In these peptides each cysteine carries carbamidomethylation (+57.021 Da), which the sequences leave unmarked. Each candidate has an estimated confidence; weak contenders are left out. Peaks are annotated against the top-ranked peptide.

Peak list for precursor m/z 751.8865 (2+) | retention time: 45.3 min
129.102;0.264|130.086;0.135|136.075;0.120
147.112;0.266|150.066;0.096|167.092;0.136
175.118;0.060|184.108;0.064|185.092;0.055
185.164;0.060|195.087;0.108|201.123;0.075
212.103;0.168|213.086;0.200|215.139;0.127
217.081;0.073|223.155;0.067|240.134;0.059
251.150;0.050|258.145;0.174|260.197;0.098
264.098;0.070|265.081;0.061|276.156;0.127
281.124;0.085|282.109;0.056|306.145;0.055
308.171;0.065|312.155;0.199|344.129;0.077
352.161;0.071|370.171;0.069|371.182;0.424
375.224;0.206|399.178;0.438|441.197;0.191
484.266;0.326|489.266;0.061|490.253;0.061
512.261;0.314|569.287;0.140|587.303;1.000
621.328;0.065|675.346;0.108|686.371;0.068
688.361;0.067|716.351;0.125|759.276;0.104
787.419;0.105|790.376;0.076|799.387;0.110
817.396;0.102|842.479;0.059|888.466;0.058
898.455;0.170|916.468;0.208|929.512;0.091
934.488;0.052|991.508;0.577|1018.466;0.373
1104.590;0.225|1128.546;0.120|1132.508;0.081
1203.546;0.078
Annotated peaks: none
Suggested sequence: unassigned
Neutral mass: 1501.758 Da

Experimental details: Recorded for this sample: organism: Dichocoenia stokesii; material: coral nubbin (tissue with skeleton). Cleavage enzyme: trypsin. Source instrument: Orbitrap Fusion Lumos.